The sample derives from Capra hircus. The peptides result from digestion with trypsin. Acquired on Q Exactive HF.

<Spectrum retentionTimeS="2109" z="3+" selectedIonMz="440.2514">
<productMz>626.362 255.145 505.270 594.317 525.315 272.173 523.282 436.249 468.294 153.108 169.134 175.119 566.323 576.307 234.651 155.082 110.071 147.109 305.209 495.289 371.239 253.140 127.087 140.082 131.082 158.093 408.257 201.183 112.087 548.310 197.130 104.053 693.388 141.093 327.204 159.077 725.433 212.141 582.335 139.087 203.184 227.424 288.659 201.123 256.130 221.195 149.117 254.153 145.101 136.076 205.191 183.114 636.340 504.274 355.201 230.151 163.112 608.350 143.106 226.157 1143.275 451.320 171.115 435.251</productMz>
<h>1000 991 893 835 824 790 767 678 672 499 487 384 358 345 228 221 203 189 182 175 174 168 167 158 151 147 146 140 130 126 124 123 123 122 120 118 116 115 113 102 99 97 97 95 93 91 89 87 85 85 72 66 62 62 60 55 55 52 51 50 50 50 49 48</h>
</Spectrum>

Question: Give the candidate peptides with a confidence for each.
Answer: [iTRAQ8plex]-MSAVTGPVPR
Conf.: 99%

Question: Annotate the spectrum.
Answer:
M immonium: 104.05
R-NH3 immonium: 112.09
int GP-CO: 127.09
int SA-CO: 131.08
int GP: 155.08
y1-NH3: 158.09
int SA: 159.08
int PV-CO: 169.13
y1: 175.12
int VT-H2O: 183.11
int PV: 197.13
int VT: 201.12
y4^2+: 234.65
int GPV: 254.15
y2-NH3: 255.15
int TGP: 256.13
y2: 272.17
y3: 371.24
a1: 408.26
b1: 436.25
y4: 468.29
a2: 495.29
b2-H2O: 505.27
b2: 523.28
y5: 525.32
a3: 566.32
b3-H2O: 576.31
b3: 594.32
y6-H2O: 608.35
y6: 626.36
b4: 693.39
y7: 725.43